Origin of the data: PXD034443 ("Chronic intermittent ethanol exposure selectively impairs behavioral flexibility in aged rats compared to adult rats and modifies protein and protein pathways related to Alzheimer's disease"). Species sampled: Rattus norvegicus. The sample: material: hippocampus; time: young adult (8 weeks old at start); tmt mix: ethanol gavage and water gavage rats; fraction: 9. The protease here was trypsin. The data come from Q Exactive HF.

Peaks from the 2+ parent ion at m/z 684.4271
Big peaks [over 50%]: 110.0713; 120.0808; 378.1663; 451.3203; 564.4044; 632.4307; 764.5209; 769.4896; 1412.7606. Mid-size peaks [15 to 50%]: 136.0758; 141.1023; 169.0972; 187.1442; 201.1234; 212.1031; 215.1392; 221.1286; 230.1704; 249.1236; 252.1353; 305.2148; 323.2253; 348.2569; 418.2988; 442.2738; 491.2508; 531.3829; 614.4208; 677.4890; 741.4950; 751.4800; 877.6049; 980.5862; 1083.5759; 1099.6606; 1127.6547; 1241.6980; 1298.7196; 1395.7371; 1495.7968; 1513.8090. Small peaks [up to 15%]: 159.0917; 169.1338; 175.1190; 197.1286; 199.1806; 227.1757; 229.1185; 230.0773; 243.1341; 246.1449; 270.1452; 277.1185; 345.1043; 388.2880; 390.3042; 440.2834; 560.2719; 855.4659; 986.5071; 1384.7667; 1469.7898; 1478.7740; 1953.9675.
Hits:
  TFELISIIK(tmtpro), 99%
Elemental formula: C59[13C]7H111N11[15N]2O17
Error: +0.0 ppm
Intensity explained: 32%
Protein match: Receptor-type tyrosine-protein phosphatase zeta (Ptprz1, Q62656)
Protein positions: 2202-2210
Precursor neutral mass: 1366.840 Da
Assigned peaks:
* 120.0808 = imm(F)
* 221.1286 = a2
* 249.1236 = b2
* 305.2148 = tag ion
* 378.1663 = b3
* 451.3203 = y1
* 491.2508 = b4
* 564.4044 = y2
* 677.4890 = y3
* 764.5209 = y4
* 877.6049 = y5